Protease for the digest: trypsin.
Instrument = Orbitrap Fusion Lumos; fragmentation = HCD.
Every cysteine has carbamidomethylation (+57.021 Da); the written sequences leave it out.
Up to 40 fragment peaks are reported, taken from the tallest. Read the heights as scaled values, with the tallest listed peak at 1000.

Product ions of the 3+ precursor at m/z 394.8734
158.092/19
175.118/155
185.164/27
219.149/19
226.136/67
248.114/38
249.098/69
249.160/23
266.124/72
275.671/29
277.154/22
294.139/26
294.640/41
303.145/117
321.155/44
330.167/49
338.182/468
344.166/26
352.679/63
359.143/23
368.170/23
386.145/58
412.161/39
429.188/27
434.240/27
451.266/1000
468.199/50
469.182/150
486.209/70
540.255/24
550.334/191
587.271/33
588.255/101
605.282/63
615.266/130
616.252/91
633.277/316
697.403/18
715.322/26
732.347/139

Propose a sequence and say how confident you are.
QHYGFVLYR
Confidence: confident, 99%

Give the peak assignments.
175.12 y1; 338.18 y2; 451.27 y3; 226.14 y3^2; 550.33 y4; 275.67 y4^2; 697.40 y5; 266.12 b2; 429.19 b3; 486.21 b4; 633.28 b5; 732.35 b6; 158.09 y1-17; 321.16 y2-17; 434.24 y3-17; 248.11 b2-18; 249.10 b2-17; 412.16 b3-17; 468.20 b4-18; 469.18 b4-17; 615.27 b5-18; 616.25 b5-17; 715.32 b6-17; 605.28 a5; 249.16 int LY-28; 277.15 int LY

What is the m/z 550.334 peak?
The ion y4 gives the peak at m/z 550.334; it corresponds to the last 4 residues (VLYR), charge 1+.

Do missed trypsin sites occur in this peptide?
Missed sites: 0.

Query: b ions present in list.
b2, b3, b4, b5 and b6.

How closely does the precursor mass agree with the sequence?
The calculated m/z is 394.8733, so the error is +0.2 ppm.